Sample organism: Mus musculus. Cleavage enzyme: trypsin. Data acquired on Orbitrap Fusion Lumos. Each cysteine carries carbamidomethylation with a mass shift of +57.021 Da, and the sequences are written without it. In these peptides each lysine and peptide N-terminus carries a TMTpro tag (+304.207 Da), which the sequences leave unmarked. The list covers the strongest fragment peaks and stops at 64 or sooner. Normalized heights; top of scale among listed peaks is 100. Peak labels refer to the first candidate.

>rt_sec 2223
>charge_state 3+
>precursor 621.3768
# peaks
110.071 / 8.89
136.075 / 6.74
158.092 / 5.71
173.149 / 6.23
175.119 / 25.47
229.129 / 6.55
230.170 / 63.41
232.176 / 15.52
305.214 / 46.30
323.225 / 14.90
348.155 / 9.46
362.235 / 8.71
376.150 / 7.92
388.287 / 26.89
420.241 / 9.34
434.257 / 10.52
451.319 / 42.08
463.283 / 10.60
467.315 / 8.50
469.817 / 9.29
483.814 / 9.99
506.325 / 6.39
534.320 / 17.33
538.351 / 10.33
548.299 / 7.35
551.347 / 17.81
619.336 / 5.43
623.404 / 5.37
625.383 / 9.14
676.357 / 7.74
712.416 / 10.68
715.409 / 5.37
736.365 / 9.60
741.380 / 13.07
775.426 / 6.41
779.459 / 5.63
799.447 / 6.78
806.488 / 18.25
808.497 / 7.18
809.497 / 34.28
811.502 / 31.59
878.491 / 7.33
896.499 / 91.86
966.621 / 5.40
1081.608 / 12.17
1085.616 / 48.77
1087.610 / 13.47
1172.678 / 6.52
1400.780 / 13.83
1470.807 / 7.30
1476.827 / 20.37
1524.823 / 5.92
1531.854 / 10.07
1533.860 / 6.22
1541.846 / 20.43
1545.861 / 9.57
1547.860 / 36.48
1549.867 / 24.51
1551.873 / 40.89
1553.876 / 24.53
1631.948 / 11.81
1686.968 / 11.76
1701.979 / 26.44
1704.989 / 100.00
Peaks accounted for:
  451.319 y(1)
  538.351 y(2)
  625.383 y(3)
  712.416 y(4)
  799.447 y(5)
  896.499 y(6)
  362.235 b(1)
  463.283 b(2)
  534.320 b(3)
  966.621 b(4)
  483.814 b(4)^2
  878.491 y(6)-H2O
  506.325 a(3)
  305.214 tag ion
Likeliest peptide: GTAKPSSSSK (very strong)
Mods: only the fixed ones; Molecular formula: C62[13C]21H143N15[15N]6O25; Precursor error: -0.3 ppm; Intensity explained: 25%; Bond coverage: 9 of 9; From protein: Serine/threonine-protein phosphatase 2A 56 kDa regulatory subunit (Ppp2r5d, Q7TNL5); Position in protein: 18-27; Organism: Mus musculus; Residues whose order the peaks leave open: none